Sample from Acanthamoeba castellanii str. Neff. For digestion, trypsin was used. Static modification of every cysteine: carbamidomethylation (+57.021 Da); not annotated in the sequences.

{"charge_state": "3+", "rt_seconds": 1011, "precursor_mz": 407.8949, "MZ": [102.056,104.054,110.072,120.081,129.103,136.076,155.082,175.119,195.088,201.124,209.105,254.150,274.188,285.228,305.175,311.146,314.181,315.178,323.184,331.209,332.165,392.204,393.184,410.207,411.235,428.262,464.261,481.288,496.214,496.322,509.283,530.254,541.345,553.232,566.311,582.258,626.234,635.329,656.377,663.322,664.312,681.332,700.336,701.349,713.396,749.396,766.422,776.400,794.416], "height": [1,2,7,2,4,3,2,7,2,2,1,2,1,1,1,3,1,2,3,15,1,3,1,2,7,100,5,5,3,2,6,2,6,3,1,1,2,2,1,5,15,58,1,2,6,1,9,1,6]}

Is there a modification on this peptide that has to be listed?
No, there is none to report.

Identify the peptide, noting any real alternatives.
KGHSVGDIPGVR (confidence 99%)

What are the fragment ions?
* 110.072 = Imm-H
* 155.082 = int PG
* 175.119 = y1
* 195.088 = int GH
* 254.150 = int PGV
* 274.188 = y2
* 305.175 = b3-18
* 314.181 = y3-17
* 323.184 = b3
* 331.209 = y3
* 332.165 = b7-18^2
* 392.204 = b4-18
* 411.235 = y4-17
* 428.262 = y4
* 481.288 = a5
* 509.283 = b5
* 541.345 = y5
* 566.311 = b6
* 656.377 = y6
* 663.322 = b7-18
* 664.312 = b7-17
* 681.332 = b7
* 713.396 = y7
* 766.422 = a8
* 776.400 = b8-18
* 794.416 = b8

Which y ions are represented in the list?
y1, y2, y3, y4, y5, y6 and y7.